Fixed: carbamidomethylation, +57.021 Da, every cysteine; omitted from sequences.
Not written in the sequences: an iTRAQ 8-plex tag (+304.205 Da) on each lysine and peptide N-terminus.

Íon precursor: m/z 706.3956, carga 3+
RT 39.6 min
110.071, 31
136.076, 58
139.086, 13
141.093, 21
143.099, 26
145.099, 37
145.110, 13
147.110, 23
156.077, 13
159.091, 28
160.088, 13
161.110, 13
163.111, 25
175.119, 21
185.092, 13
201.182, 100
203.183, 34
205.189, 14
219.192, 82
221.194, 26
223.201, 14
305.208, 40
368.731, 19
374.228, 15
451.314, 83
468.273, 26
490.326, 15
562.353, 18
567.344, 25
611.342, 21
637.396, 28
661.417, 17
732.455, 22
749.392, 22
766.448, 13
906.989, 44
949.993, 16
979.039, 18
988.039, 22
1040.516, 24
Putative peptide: GSLVAIYEEDREK
Probability correct: 0.90
Molecular formula: C79[13C]14H153N23[15N]2O30; Mass error: +1.1 ppm; Share of listed intensity explained: 20%; Backbone bonds with an ion: 5 of 12; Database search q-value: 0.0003; Protein match: thiopurine S-methyltransferase (C7M84_003980, A0A3R7QTB1); Species: Penaeus vannamei; Neutral mass: 2116.165 Da
Annotated peaks: y1 (451.314); y3²⁺ (368.731); b3 (562.353); b4 (661.417); b5 (732.455); imm. Y (136.076)

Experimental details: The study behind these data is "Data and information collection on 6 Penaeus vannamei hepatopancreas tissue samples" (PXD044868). organism=Penaeus vannamei. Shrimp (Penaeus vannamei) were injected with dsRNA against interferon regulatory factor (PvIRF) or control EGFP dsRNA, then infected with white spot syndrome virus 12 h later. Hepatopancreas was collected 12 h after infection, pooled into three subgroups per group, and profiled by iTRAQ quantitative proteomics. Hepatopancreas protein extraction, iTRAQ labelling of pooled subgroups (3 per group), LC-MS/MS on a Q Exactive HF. Sample details: material: hepatopancreas; treatment: white spot syndrome virus infection; time: 12 h post infection. The protease here was trypsin. The data come from Q Exactive HF.